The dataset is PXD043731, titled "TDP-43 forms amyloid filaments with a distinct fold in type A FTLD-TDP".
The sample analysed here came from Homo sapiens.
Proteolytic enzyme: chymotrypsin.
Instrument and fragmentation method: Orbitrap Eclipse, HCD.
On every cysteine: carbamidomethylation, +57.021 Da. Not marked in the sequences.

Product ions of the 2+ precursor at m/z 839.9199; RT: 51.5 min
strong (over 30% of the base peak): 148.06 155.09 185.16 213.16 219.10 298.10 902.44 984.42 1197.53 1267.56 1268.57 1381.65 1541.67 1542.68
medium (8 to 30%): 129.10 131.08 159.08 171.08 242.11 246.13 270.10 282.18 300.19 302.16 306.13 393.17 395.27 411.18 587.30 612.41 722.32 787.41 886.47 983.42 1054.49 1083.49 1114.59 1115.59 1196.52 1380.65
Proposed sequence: VISIKANCIDSTASAE
P(correct): 0.99
PTMs: only the fixed ones
Explained intensity: 30%
Bond coverage: 8 of 15
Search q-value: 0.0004
Species: Homo sapiens
Residues the ladder does not order: V1-I2, I4-A6, N7-C8, I9-D10, S11-A13
Assigned peaks:
- 185.16: a2
- 213.16: b2
- 148.06: y1
- 219.10: y2
- 282.18: b3-H2O
- 300.19: b3
- 886.47: b8
- 1114.59: b10
- 1115.59: b10 isotope
- 306.13: y3
- 612.41: b6
- 395.27: b4-H2O